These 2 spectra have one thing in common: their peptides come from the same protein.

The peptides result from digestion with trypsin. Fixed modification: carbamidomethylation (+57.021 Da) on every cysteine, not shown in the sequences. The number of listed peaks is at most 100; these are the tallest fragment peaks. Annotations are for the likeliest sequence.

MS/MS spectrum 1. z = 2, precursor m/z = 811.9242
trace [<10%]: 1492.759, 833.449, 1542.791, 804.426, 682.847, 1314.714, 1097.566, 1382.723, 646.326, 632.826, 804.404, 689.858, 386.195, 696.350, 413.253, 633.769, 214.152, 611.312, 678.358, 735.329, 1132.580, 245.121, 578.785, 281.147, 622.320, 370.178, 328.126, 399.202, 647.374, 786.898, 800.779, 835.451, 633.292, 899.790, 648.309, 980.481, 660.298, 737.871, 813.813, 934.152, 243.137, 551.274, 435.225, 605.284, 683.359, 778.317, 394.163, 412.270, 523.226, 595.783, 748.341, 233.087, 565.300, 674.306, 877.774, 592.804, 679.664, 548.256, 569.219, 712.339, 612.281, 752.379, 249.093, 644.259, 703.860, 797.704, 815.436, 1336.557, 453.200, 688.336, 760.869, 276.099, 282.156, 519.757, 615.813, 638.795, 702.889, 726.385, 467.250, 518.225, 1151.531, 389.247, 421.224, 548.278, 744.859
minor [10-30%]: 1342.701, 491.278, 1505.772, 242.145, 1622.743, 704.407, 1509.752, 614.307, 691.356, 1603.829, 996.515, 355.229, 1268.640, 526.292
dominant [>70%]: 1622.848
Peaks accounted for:
  281.147 y2
  491.278 y4
  704.407 y6
  833.449 y7
  996.515 y8
  1097.566 y9
  1268.640 y11
  691.356 y12^2+
  1509.752 y13
  355.229 b3
  526.292 b5
  1132.580 b10
  1342.701 b12
  1505.772 b13
  815.436 y7-H2O
  682.847 y12-NH3^2+
  1492.759 y13-NH3
  214.152 a2
  1314.714 a12
  1622.848 precursor
Top hit: IQIGNTYEGRPIYV
Certainty: confident

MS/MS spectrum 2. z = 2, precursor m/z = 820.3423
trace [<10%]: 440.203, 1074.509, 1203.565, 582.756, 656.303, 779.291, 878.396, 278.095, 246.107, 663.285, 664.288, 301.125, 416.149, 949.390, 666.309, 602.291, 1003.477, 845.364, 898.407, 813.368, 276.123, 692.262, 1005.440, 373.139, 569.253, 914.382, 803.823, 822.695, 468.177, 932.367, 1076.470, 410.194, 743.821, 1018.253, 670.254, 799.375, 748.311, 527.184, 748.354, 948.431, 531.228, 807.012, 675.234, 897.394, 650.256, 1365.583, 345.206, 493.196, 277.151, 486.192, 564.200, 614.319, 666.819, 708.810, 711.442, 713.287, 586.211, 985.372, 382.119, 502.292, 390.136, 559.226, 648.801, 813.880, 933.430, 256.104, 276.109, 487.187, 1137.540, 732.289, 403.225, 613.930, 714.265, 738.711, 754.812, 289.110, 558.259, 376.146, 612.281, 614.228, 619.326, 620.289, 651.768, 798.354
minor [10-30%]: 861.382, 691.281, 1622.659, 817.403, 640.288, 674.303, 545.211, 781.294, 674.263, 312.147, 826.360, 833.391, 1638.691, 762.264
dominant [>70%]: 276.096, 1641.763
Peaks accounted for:
  276.096 y2
  390.136 y3
  564.200 y5
  692.262 y7
  779.291 y8
  949.390 y10
  301.125 b2
  416.149 b3
  487.187 b4
  691.281 b6
  748.311 b7
  861.382 b8
  948.431 b9
  1005.440 b10
  1076.470 b11
  675.234 y7-NH3
  762.264 y8-NH3
  932.367 y10-NH3
  527.184 b5-NH3
  674.263 b6-NH3
  663.285 a6
  833.391 a8
Top hit: NWDAGFGLSGASSNPC
Certainty: confident

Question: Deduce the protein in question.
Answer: Carboxypeptidase A1 (CPA1, P15085, Homo sapiens).

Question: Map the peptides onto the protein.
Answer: IQIGNTYEGRPIYV (146-159), NWDAGFGLSGASSNPC (256-271).

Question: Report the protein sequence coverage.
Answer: Coverage = 30/419 residues = 7%.